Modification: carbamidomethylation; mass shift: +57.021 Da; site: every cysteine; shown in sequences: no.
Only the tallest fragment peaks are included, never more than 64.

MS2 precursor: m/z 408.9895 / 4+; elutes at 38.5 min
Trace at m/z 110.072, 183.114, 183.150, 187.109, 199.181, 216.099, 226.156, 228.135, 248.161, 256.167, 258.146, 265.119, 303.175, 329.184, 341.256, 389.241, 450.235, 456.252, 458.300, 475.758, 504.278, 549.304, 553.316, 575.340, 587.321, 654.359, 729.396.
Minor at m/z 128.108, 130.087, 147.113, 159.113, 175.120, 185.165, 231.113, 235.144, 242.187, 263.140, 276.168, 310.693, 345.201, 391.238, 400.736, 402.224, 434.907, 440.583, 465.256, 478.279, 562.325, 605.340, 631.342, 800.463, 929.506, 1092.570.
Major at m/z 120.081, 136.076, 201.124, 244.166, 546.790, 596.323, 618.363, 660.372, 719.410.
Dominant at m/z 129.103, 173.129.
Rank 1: VTIKVYEGERPLTK [firm]
Chemical formula: C74H125N19O22 | Cleavages seen: 9 of 13 | Observed mass: 1631.929 Da
Fragment ions: 173.129 = a2, 129.103 = y1-18, 596.323 = y10^2, 201.124 = b2, 660.372 = y11^2, 136.076 = imm. Y, 546.790 = y9^2, 147.113 = y1, 235.144 = int. VY-28, 929.506 = y8, 478.279 = y12^3, 400.736 = y7^2, 800.463 = y7, 130.087 = y1-17, 1092.570 = y9, 440.583 = y11^3, 242.187 = int. IK, 465.256 = y8^2, 263.140 = int. VY, 248.161 = y2, 341.256 = int. IKV, 458.300 = y4, 587.321 = y10-18^2, 456.252 = y8-18^2, 183.114 = b2-18

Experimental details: The sample is from Homo sapiens. Acquired with HCD fragmentation.